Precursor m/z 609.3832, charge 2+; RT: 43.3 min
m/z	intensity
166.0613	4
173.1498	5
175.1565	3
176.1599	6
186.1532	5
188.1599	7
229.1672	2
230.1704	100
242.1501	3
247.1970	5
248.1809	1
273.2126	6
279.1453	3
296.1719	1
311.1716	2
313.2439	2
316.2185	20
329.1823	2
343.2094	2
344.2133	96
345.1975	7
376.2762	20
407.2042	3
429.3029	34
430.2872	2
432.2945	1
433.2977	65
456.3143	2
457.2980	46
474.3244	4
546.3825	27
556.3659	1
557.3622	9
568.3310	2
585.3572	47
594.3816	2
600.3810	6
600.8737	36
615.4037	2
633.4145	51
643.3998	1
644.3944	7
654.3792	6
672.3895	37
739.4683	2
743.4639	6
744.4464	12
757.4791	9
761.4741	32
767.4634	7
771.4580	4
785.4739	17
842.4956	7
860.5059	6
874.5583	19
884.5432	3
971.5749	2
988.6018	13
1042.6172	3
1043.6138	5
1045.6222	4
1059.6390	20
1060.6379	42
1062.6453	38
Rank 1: (tmt)-NIQSIGK(tmt)
Est. probability: 0.99
Elemental formula: C48[13C]8H98N12[15N]2O15; Calculated mass: 1216.7545 Da; Mass error: -2.2 ppm; Backbone bonds with an ion: 6 of 6; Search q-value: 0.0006; Protein: Mitochondrial-processing peptidase subunit beta (UQCR-C1, Q9VFF0); Location: 200-206; Neutral mass: 1216.752 Da
Peak identities:
- 230.1704: cleaved tag
- 344.2133: b1
- 433.2977: y2
- 633.4145: y4
- 585.3572: b3
- 457.2980: b2
- 672.3895: b4
- 600.8737: prec-NH3²⁺
- 429.3029: a2
- 761.4741: y5
- 546.3825: y3
- 376.2762: y1
- 316.2185: a1
- 874.5583: y6
- 785.4739: b5
- 744.4464: y5-NH3
- 557.3622: a3
- 757.4791: a5
- 842.4956: b6
- 644.3944: a4
- 767.4634: b5-H2O
- 600.3810: prec-H2O²⁺
- 743.4639: y5-H2O
- 654.3792: b4-H2O
- 242.1501: internal IQ
- 311.1716: internal IQS-H2O
- 615.4037: y4-H2O
- 568.3310: b3-NH3
- 329.1823: internal IQS

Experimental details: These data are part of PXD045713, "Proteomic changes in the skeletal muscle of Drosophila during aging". Organism of origin: Drosophila melanogaster. The protease here was trypsin. Which instrument and fragmentation? Orbitrap Fusion and HCD.